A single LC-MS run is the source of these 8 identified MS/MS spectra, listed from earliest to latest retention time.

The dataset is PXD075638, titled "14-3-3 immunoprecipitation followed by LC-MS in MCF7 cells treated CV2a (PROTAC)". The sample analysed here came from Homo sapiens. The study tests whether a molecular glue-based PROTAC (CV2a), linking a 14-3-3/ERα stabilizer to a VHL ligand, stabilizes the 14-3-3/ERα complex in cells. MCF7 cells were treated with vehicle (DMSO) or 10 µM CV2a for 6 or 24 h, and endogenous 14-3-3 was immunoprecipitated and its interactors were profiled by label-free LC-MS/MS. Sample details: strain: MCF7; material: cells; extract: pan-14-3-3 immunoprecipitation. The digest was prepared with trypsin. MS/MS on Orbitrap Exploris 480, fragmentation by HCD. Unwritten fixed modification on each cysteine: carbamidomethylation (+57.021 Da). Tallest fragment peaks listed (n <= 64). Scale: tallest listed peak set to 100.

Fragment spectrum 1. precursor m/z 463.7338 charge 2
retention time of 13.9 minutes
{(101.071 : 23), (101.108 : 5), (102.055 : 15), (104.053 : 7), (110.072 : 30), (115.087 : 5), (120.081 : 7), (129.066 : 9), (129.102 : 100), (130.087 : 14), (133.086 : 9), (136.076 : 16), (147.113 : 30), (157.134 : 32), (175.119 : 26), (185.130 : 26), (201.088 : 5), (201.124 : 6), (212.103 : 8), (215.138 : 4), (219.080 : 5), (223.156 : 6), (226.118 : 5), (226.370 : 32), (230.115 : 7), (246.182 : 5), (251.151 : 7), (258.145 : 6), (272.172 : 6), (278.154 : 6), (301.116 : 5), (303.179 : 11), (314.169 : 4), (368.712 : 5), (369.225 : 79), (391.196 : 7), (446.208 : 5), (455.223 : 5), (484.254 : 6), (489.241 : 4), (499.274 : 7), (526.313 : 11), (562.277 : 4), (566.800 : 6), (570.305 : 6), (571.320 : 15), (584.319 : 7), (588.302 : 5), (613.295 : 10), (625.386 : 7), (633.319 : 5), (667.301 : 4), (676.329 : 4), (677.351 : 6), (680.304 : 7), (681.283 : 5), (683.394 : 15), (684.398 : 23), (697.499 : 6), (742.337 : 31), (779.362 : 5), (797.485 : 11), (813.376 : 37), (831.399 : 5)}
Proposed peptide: IAEEDPPR
Conf.: firm, 99%
Precursor neutral mass: 925.453 Da
Labelled peaks: y1 at 175.119; y2 at 272.172; y3 at 369.225; y4 at 484.254; y5 at 613.295; y6 at 742.337; y7 at 813.376; b2 at 185.130; b3 at 314.169; a2 at 157.134; parent-NH3²⁺ at 455.223; Imm-E at 102.055

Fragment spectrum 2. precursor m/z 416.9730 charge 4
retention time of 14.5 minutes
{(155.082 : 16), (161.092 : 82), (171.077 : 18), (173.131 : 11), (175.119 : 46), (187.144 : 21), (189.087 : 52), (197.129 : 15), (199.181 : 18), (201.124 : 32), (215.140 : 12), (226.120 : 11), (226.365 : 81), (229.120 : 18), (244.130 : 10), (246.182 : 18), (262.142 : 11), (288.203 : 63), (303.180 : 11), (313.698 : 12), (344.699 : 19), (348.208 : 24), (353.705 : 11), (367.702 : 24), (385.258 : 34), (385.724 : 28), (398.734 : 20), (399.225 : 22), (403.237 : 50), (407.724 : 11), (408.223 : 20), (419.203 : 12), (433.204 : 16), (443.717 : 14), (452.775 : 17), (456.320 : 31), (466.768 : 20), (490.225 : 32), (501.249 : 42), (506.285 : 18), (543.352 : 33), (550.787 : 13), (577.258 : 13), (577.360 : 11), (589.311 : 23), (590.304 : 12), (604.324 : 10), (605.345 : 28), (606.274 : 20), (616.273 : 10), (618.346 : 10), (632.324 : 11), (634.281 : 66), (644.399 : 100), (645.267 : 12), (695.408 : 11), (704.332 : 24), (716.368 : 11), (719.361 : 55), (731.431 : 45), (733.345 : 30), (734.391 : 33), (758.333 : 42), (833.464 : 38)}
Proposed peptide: VETLRPHVVGSGGNDK
Conf.: firm, 99%
Precursor neutral mass: 1663.863 Da
Labelled peaks: y2 at 262.142; y4 at 433.204; y5 at 490.225; y6 at 577.258; y7 at 634.281; y8 at 733.345; b2 at 229.120; b7 at 833.464; b8²⁺ at 466.768; y2-H2O at 244.130; y7-H2O at 616.273; b7-H2O²⁺ at 408.223; a2 at 201.124
Likely also present: TSTSPIVK, 2+, precursor 416.74. Ions: b2 at 189.087; y2 at 246.182; y4 at 456.320; y5 at 543.352; y6 at 644.399; y7 at 731.431

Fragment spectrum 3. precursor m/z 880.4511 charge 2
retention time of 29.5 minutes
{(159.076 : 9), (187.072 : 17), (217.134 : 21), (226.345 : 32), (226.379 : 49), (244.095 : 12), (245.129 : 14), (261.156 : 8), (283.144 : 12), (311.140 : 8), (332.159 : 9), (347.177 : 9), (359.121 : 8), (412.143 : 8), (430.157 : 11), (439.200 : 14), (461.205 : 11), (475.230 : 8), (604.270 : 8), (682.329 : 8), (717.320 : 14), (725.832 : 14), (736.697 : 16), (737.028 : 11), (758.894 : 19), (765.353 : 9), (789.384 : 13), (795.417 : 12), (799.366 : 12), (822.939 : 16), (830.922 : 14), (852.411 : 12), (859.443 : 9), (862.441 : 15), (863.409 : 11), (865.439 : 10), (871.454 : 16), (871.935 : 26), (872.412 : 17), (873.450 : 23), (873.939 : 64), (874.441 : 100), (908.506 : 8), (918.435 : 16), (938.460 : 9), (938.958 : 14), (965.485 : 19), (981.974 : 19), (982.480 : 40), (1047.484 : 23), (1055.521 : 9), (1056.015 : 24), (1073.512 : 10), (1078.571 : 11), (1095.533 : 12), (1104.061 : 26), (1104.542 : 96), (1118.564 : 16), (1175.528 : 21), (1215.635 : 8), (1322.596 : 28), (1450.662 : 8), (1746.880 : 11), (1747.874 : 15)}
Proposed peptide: DKGPFHILSSTSQTNK
Conf.: good, 90%
Precursor neutral mass: 1758.888 Da
Labelled peaks: y2 at 261.156; y8 at 852.411; y9 at 965.485; y10 at 1078.571; y11 at 1215.635; y14²⁺ at 758.894; y15²⁺ at 822.939; b6 at 682.329; b7 at 795.417; b8 at 908.506; b3-H2O at 283.144; parent-H2O²⁺ at 871.454; parent-NH3²⁺ at 871.935
Likely also present: YFQFQEEGKEGENR, 2+, precursor 880.90. Ions: b2 at 311.140; b3 at 439.200; y4 at 475.230; y5 at 604.270; y7 at 789.384; y8 at 918.435; y10 at 1175.528; y11 at 1322.596; y12 at 1450.662

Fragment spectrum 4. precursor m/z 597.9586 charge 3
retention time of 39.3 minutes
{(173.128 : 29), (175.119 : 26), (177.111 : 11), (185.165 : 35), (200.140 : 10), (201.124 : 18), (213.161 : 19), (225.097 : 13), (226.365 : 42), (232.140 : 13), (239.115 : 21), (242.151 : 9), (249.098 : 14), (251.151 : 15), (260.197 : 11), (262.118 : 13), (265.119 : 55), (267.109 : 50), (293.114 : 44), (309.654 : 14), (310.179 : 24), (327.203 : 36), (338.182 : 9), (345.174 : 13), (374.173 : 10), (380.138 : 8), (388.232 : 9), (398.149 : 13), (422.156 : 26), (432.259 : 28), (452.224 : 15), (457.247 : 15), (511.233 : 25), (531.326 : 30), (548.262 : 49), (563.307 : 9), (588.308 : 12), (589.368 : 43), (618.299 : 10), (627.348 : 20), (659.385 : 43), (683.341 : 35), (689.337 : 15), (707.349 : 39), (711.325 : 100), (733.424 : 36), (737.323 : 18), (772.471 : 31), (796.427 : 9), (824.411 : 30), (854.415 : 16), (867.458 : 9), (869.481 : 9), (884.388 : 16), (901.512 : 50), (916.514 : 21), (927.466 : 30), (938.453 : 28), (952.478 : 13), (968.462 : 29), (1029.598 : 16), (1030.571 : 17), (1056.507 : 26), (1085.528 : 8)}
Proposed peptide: LHSNPSAFNIYCNVR
Conf.: firm, 99%
Precursor neutral mass: 1790.854 Da
Labelled peaks: y1 at 175.119; y3 at 388.232; y4 at 548.262; y5 at 711.325; y6 at 824.411; y7 at 938.453; y8 at 1085.528; b2 at 251.151; b3 at 338.182; b4 at 452.224; b7 at 707.349; b8 at 854.415; b9 at 968.462; b6-H2O at 618.299; b6-H2O²⁺ at 309.654; b7-H2O at 689.337; b7-H2O²⁺ at 345.174
Likely also present: HEMLPEFYK, 2+, precursor 597.29. Ions: b2 at 267.109; y2 at 310.179; b3 at 398.149; y3 at 457.247; b4 at 511.233; y5 at 683.341; y6 at 796.427; y7 at 927.466; y8 at 1056.507

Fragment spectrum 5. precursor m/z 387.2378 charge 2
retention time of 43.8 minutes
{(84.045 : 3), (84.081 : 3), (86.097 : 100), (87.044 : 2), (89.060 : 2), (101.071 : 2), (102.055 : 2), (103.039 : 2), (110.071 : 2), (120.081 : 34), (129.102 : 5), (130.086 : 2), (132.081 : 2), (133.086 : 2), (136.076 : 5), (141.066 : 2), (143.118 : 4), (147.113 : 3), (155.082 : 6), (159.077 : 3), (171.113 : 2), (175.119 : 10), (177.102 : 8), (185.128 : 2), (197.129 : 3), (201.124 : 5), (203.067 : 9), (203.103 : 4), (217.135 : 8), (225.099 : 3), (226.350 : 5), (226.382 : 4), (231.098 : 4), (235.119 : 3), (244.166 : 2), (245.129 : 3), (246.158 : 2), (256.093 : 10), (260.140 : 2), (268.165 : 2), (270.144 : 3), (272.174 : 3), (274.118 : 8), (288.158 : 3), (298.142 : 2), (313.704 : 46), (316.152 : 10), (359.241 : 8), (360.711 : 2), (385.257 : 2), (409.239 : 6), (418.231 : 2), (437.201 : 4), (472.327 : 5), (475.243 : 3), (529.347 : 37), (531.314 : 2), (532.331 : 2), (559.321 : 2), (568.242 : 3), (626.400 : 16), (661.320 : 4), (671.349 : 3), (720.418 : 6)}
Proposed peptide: FPGILAR
Conf.: firm, 98%
Precursor neutral mass: 772.461 Da
Labelled peaks: y1 at 175.119; y2 at 246.158; y3 at 359.241; y4 at 472.327; y5 at 529.347; y6 at 626.400; y6²⁺ at 313.704; b2 at 245.129; a2 at 217.135; internal-GI-CO at 143.118; internal-PG at 155.082; internal-GI at 171.113; internal-LA at 185.128; internal-PGI at 268.165; Imm-L/I at 86.097; Imm-F at 120.081

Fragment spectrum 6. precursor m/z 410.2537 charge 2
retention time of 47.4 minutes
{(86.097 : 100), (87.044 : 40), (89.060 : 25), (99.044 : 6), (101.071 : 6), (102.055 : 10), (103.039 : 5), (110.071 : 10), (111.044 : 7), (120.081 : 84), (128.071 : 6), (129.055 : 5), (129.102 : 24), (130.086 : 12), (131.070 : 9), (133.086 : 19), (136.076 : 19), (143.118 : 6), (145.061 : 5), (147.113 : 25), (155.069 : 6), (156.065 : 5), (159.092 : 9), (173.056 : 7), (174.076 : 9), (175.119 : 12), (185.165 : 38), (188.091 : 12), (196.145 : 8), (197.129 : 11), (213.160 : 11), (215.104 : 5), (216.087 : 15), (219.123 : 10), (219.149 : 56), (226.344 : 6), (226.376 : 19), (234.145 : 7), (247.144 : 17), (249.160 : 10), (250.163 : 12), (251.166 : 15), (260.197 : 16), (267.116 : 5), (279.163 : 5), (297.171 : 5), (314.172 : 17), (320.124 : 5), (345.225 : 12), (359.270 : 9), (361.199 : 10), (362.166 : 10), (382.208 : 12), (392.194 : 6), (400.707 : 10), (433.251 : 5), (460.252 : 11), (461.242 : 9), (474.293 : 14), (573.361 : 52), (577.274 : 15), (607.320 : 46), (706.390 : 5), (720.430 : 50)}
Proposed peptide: VFVDVLK
Conf.: firm, 99%
Precursor neutral mass: 818.493 Da
Labelled peaks: y1 at 147.113; y2 at 260.197; y3 at 359.270; y4 at 474.293; y5 at 573.361; y6 at 720.430; b2 at 247.144; b4 at 461.242; y1-H2O at 129.102; y1-NH3 at 130.086; a2 at 219.149; internal-VL-CO at 185.165; internal-VL at 213.160; internal-VD at 215.104; internal-VDV at 314.172; Imm-L/I at 86.097; Imm-F at 120.081

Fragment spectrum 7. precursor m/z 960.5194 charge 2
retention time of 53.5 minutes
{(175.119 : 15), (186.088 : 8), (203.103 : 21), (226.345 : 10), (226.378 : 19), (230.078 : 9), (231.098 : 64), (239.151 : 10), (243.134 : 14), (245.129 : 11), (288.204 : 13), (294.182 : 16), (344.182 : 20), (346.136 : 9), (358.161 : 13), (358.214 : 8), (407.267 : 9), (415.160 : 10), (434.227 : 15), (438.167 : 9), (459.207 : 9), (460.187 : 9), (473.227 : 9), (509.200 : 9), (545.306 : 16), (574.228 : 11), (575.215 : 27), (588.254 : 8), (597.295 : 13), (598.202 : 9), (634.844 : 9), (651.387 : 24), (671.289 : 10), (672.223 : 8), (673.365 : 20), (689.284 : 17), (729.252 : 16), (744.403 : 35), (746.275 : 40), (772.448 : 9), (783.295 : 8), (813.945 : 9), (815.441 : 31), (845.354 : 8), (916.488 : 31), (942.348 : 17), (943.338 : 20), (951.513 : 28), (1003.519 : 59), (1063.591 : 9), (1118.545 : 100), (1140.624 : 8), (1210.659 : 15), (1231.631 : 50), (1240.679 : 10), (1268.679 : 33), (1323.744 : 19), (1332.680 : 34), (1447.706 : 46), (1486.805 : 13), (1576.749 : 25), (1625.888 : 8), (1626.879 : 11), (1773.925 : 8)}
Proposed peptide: VRPLNPEGSLFLYGTEK
Conf.: good, 90%
Precursor neutral mass: 1919.024 Da
Labelled peaks: y4 at 434.227; y5 at 597.295; b10 at 1063.591; b11 at 1210.659; b12 at 1323.744; b13 at 1486.805; b16 at 1773.925; b2-NH3 at 239.151; b15-H2O at 1626.879; b15-H2O²⁺ at 813.945; parent-H2O²⁺ at 951.513

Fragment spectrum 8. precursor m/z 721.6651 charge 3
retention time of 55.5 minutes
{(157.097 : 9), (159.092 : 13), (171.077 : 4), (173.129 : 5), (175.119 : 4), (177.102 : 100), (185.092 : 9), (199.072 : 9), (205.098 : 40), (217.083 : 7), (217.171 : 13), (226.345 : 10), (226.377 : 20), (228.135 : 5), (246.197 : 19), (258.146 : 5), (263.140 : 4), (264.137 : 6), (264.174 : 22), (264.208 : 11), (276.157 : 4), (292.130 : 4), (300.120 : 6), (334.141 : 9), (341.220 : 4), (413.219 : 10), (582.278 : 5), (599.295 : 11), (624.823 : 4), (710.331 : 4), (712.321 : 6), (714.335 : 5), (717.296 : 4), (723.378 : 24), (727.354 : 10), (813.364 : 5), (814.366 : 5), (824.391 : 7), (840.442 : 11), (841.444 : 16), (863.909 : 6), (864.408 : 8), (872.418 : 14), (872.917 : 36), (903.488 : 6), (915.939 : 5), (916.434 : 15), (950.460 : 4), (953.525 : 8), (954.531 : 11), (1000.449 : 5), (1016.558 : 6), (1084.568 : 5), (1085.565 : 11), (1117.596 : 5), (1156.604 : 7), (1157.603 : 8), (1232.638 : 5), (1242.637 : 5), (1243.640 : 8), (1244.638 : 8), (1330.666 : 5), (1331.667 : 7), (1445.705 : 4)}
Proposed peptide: GFESPSDNSSAMLLQWHEK
Conf.: firm, 99%
Precursor neutral mass: 2161.973 Da
Labelled peaks: y2 at 276.157; y3 at 413.219; y4 at 599.295; y5 at 727.354; y6 at 840.442; y7 at 953.525; y8 at 1084.568; y10 at 1242.637; b2 at 205.098; b3 at 334.141; y2-H2O at 258.146; y5-NH3 at 710.331; a2 at 177.102; internal-PSD at 300.120; Imm-W at 159.092